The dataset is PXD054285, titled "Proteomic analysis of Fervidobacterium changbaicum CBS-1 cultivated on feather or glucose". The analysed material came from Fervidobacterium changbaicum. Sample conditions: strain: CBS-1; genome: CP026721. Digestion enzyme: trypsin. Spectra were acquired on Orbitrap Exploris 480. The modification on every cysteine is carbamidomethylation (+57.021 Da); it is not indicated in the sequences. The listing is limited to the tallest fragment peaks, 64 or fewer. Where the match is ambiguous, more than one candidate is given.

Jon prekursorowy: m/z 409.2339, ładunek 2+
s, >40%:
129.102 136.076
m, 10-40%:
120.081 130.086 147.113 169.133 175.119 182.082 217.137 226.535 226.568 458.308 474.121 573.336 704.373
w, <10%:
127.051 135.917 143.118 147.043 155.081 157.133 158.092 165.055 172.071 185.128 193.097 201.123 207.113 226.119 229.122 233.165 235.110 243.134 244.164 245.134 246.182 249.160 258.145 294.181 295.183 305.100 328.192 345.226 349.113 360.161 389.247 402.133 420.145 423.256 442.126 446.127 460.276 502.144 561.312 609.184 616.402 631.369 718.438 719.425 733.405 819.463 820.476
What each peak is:
y1-17	158.092
y1	175.119
a2	217.137
b2	245.134
y3-17	328.192
y3	345.226
b3	360.161
y4	458.308
y5	573.336
y6	704.373
Proposed sequence: IMDLVAR (prob. 95%)
Molecular formula: C35H64N10O10S | Precursor error: +0.6 ppm | Matched intensity: 22% | Bonds covered: 5 of 6 | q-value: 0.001 | Protein: GGDEF domain-containing protein (CBS1_04305, A0ABX5QSF0) | Residues: 411-417 | Observed mass: 816.453 Da